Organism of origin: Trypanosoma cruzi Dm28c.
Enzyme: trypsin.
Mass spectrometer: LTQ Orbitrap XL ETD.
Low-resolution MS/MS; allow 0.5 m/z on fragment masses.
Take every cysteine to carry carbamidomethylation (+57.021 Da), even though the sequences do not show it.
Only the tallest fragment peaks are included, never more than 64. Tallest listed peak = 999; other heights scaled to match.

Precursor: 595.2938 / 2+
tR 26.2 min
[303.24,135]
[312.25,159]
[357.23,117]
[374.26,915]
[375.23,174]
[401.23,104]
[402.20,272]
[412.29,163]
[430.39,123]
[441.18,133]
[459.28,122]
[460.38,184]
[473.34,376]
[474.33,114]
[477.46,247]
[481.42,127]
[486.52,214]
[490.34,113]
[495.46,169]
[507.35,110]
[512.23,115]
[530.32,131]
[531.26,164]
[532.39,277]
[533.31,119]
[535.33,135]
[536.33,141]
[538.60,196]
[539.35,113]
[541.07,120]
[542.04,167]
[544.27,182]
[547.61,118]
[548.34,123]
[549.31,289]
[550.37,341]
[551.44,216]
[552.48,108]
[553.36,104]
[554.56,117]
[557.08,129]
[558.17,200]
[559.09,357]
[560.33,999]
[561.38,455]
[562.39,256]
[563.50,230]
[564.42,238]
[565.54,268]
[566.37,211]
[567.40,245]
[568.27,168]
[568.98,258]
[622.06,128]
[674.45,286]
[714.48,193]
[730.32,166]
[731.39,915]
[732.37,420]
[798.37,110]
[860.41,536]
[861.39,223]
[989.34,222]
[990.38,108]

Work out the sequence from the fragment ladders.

The 2+ precursor ion, m/z 595.2938, has neutral mass 1188.573 Da.

Start at 19.018 (water plus a proton) and follow the y series from the C-terminus:
y2 303.24: +284.22 = possibly F + H, or H + M(+15.99), or K/Q + R
y3 374.26: +71.02 = A
y4 473.34: +99.08 = V
y5 560.33: +86.99 = S
y6 674.45: +114.12 = N
y7 731.39: +56.94 = G
y8 860.41: +129.02 = E
y9 989.34: +128.93 = E
Beyond the last y ion, up to the whole peptide (MH+): 200.24 = possibly A + E, or L/I + S, or T + V

These steps get as far as {200.24}EEGNSVA{284.22}, leaving the gaps open.

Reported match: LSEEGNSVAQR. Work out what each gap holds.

Gap 200.24 -> LS (200.116)
Gap 284.22 -> QR (284.160)
Whole peptide: calculated 1188.573 Da, measured 1188.573.

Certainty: 99%
Annotated peaks: [(303.24, "y2"), (312.25, "b3-H2O"), (357.23, "y3-NH3 or y7-H2O 2+"), (374.26, "y3"), (375.23, "y3 isotope"), (441.18, "b4-H2O"), (459.28, "b4"), (473.34, "y4"), (474.33, "y4 isotope"), (495.46, "y9 2+"), (560.33, "y5"), (561.38, "y5 isotope"), (674.45, "y6"), (731.39, "y7"), (732.37, "y7 isotope"), (798.37, "b8-H2O"), (860.41, "y8"), (861.39, "y8 isotope"), (989.34, "y9"), (990.38, "y9 isotope")]